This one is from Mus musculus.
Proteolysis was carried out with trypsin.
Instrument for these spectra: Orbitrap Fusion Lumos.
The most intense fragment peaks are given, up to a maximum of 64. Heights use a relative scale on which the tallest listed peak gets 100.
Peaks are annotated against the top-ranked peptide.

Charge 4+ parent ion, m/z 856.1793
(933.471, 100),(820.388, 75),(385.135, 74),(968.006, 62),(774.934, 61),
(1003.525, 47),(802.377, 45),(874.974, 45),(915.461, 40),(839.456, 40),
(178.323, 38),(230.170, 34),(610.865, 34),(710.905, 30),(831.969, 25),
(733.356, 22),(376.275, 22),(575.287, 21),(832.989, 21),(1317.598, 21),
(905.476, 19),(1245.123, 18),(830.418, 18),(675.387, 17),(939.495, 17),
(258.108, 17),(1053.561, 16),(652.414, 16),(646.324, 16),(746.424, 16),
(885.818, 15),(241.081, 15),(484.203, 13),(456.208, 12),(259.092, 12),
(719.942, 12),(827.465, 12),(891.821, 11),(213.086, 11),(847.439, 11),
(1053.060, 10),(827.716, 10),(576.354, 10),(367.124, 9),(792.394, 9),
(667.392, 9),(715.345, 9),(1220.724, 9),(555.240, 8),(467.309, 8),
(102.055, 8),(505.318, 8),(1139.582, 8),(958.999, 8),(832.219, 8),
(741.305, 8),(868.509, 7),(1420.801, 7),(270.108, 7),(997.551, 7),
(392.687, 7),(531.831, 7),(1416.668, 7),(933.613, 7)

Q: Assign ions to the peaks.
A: 102.06 is immonium E, 213.09 is PN(deam) internal, 230.17 is tag ion, 241.08 is EE-H2O internal, 258.11 is AGE internal, 259.09 is EE internal, 270.11 is PN(deam)G internal, 376.28 is y1+, 385.14 is PN(deam)GD internal, 467.31 is y4++, 484.20 is PN(deam)GDV internal, 505.32 is y2+, 531.83 is y5++, 555.24 is PN(deam)GDVA internal, 575.29 is b3+, 576.35 is y3+, 610.87 is y7++, 646.32 is b4+, 675.39 is y8++, 710.91 is y9++, 715.35 is b5-H2O+, 733.36 is b5+, 746.42 is y10++, 774.93 is y11++, 792.39 is a6+, 802.38 is b6-H2O+, 820.39 is b6+, 830.42 is y21+++, 839.46 is y12++, 874.97 is y13++, 905.48 is a7+, 915.46 is b7-H2O+, 933.47 is b7+, 933.61 is y4+, 939.50 is y14++, 959.00 is y15-H2O++, 968.01 is y15++, 1003.53 is y16++, 1053.06 is y17++, 1053.56 is y17++ isotope, 1220.72 is y7+, 1245.12 is y21++, 1317.60 is b11+, 1416.67 is b12+, 1420.80 is y9+

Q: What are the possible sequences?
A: (tmt)-SEEASSLPN(deam)GDVAGEAEGAAEGTEK(tmt)AEK(tmt)
Confidence: highly likely

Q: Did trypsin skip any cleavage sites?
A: The peptide has 1, after K25.

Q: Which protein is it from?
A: SH3 domain-binding glutamic acid-rich protein (Sh3bgr, Q9WUZ7), residues 108 to 135.

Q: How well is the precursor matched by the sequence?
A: theoretical_mz=856.1820; error=-3.1 ppm.